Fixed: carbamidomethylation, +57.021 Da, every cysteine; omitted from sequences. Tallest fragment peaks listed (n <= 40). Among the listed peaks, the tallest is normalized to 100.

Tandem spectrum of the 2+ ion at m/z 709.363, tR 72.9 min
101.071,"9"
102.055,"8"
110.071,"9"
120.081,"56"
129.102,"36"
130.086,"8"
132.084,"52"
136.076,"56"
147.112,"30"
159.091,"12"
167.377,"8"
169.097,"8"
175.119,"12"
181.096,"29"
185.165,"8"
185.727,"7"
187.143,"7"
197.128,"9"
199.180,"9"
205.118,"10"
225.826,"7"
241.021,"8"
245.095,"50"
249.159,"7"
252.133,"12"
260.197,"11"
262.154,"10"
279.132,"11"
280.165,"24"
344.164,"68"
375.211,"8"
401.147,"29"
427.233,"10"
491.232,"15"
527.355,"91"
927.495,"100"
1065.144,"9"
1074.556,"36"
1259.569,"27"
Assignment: M[+15.9949]PVFPGMDPAVLK
Posterior probability: 99%
Close rivals: none
Elemental formula: C65H104N14O17S2
Matched intensity: 67%
Cleavages seen: 6 of 12
Observed mass: 1416.711 Da
Ion assignments:
  147.11 y1
  260.20 y2
  527.36 y5
  927.50 y9
  1074.56 y10
  245.10 b2
  344.16 b3
  491.23 b4
  129.10 y1-H2O
  130.09 y1-NH3
  181.10 b2-CH4SO
  280.17 b3-CH4SO
  427.23 b4-CH4SO
  169.10 int PA
  197.13 int PV
  401.15 int PGMD
  120.08 Imm-F

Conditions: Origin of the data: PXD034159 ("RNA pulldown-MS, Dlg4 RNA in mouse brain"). The biological source of the sample is Mus musculus. The peptides come from proteins digested with trypsin. The peptides were measured on Q Exactive HF.